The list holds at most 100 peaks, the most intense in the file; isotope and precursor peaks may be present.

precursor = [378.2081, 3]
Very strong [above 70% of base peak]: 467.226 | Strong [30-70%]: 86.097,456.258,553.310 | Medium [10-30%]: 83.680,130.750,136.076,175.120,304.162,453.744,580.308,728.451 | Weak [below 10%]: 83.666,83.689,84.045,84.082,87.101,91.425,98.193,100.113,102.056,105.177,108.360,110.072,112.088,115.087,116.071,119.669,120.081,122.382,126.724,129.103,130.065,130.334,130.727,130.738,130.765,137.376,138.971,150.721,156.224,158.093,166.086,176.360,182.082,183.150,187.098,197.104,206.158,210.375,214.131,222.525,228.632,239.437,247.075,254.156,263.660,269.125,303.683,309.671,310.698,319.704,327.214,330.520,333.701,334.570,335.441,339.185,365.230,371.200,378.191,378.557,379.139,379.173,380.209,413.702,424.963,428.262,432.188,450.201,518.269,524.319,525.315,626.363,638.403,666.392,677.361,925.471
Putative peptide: GRLEPLYER
Reliability: 0.99
Mods: none | Chemical formula: C50H81N15O15 | Bond coverage: 7 of 8 | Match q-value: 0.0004 | Protein's organism: Homo sapiens | Residues the ladder does not order: G1-R2
Peaks accounted for:
| m/z | ion |
|---|---|
| 84.045 | imm E-H2O |
| 86.097 | imm L/I |
| 87.101 | imm L/I iso1 |
| 102.056 | imm E |
| 112.088 | imm R-NH3 |
| 136.076 | imm Y |
| 158.093 | y1-NH3 |
| 175.120 | y1 |
| 197.104 | b2-NH3 |
| 214.131 | b2 |
| 228.632 | b4(2+) |
| 304.162 | y2 |
| 327.214 | b3 |
| 333.701 | b6(2+) |
| 339.185 | y5(2+) |
| 428.262 | a4 |
| 450.201 | y3-NH3 |
| 456.258 | b4 |
| 467.226 | y3 |
| 525.315 | a5 |
| 553.310 | b5 |
| 580.308 | y4 |
| 638.403 | a6 |
| 666.392 | b6 |
| 677.361 | y5 |

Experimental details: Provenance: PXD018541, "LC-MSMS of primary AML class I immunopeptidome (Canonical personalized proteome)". Organism(s): Homo sapiens. Conditions of this sample: material: xenograft tumor from NSG mouse; clinical group: acute myeloid leukemia; extract: MHC class I peptides. Digestion protocol: none (no protease). MS/MS acquired on Q Exactive HF.